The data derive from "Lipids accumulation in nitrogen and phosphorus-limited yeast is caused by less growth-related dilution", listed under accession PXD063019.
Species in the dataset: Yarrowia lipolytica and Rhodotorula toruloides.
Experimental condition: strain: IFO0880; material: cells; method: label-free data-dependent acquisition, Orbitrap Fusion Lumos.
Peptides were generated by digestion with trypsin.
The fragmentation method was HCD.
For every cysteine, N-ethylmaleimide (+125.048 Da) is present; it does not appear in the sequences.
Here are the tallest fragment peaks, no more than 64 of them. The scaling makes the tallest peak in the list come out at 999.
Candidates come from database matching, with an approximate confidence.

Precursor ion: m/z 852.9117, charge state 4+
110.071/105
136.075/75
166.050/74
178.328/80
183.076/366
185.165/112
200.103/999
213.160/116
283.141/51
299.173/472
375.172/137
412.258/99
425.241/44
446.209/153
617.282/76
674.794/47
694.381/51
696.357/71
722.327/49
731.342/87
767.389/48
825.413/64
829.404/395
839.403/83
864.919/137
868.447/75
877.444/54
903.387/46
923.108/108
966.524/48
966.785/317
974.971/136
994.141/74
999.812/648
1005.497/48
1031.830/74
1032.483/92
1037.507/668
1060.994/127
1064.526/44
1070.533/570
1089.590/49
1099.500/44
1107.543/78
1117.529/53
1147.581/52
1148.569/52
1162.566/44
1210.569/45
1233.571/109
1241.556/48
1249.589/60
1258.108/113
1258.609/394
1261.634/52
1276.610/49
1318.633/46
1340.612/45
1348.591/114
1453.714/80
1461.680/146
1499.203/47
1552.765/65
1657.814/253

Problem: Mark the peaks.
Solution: 375.172 (y2), 446.209 (y3), 696.357 (y5), 767.389 (y6), 868.447 (y7), 1005.497 (y8), 1233.571 (y9), 617.282 (y9(2+)), 1348.591 (y10), 674.794 (y10(2+)), 1461.680 (y11), 731.342 (y11(2+)), 1657.814 (y13), 829.404 (y13(2+)), 864.919 (y14(2+)), 974.971 (y16(2+)), 1032.483 (y17(2+)), 1060.994 (y18(2+)), 1117.529 (y19(2+)), 1258.609 (y22(2+)), 839.403 (y22(3+)), 923.108 (y24(3+)), 966.785 (y25(3+)), 1499.203 (y26(2+)), 999.812 (y26(3+)), 1037.507 (y27(3+)), 1070.533 (y28(3+)), 200.103 (b2), 299.173 (b3), 412.258 (b4), 722.327 (y11-H2O(2+)), 1249.589 (y22-H2O(2+)), 1318.633 (y23-NH3(2+)), 183.076 (b2-NH3), 185.165 (int(VI-CO)), 213.160 (int(VI)), 283.141 (int(PGQ)), 425.241 (int(PVLD)), 110.071 (imm(H)), 136.075 (imm(Y))

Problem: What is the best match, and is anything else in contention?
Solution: AQVIVMNHPGQIGN[+0.9840]GYAPVLDCHTAHIACK (confidence 0.98)

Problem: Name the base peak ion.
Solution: At m/z 200.103: b2, corresponding to the first 2 residues (AQ), charge 1+.

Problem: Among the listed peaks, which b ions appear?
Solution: b2, b3 and b4.